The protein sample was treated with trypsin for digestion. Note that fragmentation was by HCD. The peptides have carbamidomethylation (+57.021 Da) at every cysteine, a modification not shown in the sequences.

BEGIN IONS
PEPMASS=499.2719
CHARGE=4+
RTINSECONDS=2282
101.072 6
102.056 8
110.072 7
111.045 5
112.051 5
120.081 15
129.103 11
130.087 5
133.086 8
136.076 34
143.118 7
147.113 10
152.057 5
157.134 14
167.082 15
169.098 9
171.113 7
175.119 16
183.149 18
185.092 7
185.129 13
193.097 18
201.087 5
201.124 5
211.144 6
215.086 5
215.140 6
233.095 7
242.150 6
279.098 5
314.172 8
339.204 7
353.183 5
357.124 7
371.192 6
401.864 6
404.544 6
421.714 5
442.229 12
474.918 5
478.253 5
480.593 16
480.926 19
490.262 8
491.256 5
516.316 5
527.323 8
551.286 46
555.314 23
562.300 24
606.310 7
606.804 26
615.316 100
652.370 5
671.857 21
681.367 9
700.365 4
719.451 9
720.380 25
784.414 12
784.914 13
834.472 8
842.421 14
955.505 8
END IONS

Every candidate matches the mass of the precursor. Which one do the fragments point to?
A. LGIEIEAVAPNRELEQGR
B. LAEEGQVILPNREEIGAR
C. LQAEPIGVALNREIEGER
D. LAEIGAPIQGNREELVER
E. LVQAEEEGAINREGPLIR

D: LAEIGAPIQGNREELVER. Number of matched b and y ions: 3 for A, 3 for B, 5 for C, 12 for D and 1 for E.

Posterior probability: 99%
Ions assigned: Q immonium = 101.07, E immonium = 102.06, internal IG-CO = 143.12, a2 = 157.13, internal AP = 169.10, internal IG = 171.11, y1 = 175.12, internal PI-CO = 183.15, b2 = 185.13, internal AE = 201.09, internal PI = 211.14, internal IQ = 242.15, b3 = 314.17, internal PIQ = 339.20, internal AEIG = 371.19, y12(3+) = 480.59, y12(3+) iso1 = 480.93, y4 = 516.32, a6 = 527.32, y9(2+) = 551.29, b6 = 555.31, y10-H2O(2+) = 606.31, y10-NH3(2+) = 606.80, y10(2+) = 615.32, b7 = 652.37, y11(2+) = 671.86, y12(2+) = 720.38, y14(2+) = 784.41, y14(2+) iso1 = 784.91